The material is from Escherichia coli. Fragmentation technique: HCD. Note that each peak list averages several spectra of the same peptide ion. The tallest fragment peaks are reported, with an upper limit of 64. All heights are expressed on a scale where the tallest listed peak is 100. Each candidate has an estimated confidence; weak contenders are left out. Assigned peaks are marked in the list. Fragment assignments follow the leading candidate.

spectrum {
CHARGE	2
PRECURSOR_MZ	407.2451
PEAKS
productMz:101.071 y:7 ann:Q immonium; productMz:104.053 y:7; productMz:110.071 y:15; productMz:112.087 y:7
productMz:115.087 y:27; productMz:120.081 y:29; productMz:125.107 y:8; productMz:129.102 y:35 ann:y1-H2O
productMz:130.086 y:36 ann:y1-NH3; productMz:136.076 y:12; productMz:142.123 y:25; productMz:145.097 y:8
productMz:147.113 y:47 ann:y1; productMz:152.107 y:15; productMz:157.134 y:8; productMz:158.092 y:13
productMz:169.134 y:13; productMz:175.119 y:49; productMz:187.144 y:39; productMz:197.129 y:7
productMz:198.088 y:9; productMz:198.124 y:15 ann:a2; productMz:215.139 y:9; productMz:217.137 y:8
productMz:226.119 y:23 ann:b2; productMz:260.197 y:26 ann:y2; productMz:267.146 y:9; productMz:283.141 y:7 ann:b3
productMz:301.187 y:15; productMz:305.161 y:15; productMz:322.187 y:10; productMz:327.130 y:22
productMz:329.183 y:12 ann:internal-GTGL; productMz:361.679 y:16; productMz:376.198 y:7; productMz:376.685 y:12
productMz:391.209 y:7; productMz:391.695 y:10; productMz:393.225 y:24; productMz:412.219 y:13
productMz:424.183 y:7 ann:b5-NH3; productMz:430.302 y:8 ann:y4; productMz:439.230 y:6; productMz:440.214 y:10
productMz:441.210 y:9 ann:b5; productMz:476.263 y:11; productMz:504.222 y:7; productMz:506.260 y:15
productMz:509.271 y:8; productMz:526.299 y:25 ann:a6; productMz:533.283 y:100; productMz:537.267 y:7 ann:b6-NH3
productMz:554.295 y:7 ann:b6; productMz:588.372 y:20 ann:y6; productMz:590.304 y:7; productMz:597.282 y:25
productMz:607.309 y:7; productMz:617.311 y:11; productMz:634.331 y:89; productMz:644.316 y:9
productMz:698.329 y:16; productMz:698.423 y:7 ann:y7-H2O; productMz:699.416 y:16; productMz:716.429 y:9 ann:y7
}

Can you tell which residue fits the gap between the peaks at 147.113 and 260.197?
It works out to 113.084, which fits leucine or isoleucine (L/I) (residue mass 113.084).

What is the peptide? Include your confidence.
PQGTGLLK
Estimated confidence: 99%

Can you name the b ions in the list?
b2, b3, b5 and b6.

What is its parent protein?
tRNA pseudouridine synthase D (truD, Q57261), residues 14 to 21.

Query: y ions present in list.
y1, y2, y4, y6 and y7.